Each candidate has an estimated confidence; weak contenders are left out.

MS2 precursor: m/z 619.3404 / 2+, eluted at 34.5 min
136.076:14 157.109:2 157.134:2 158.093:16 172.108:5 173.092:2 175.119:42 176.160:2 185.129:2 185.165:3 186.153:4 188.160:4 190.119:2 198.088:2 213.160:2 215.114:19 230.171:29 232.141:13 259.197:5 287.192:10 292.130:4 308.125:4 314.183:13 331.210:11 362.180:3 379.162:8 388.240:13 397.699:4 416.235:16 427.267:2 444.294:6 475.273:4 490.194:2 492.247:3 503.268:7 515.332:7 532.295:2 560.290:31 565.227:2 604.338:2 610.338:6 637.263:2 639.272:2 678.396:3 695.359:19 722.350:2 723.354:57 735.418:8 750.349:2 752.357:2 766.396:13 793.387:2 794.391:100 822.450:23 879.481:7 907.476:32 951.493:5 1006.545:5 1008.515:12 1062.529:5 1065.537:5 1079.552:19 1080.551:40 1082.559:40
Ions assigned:
Imm-Y 136.076
y1-H2O 157.109
int(AI-CO) 157.134
y1-NH3 158.093
y1 175.119
int(AI) 185.129
int(IV-CO) 185.165
int(IV) 213.160
y2-NH3 215.114
intact tag 230.171
y2 232.141
a1 259.197
b1 287.192
int(GYA) 292.130
int(SGY) 308.125
y3-NH3 314.183
y3 331.210
int(SGYA) 379.162
a2 388.240
b2 416.235
y4-NH3 427.267
y4 444.294
a3 475.273
b3 503.268
y5 515.332
a4 532.295
b4 560.290
prec-H2O 2+ 610.338
y6 678.396
a5 695.359
b5 723.354
y7 735.418
a6 766.396
b6 794.391
y8 822.450
a7 879.481
b7 907.476
y9 951.493
b8 1006.545
Match: (tmt)-GESGYAIVGR (secure, 99%)
Modifications: a TMT 6/10/11-plex tag on the N-terminus; Formula: C51[13C]4H89N14[15N]O17; Precursor mass error: -0.2 ppm; Share of listed intensity explained: 77%; Bonds covered: 9 of 9; Protein match: Viking, isoform A (vkg, Q9VMV5); Position in protein: 1342-1351; Taxon: Drosophila melanogaster; Stretches of unproven order: none

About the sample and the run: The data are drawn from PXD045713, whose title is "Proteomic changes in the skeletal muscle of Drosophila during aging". The sample derives from Drosophila melanogaster. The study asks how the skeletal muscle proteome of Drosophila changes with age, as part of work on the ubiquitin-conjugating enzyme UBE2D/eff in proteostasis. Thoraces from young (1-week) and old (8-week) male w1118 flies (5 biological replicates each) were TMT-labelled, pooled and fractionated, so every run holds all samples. Sample conditions: run type: fraction series; strain: w1118; material: thorax (skeletal muscle), male; mixed conditions: age 1 week and 8 weeks; fraction: 11. The sample was digested using trypsin. Acquired on Orbitrap Fusion with HCD.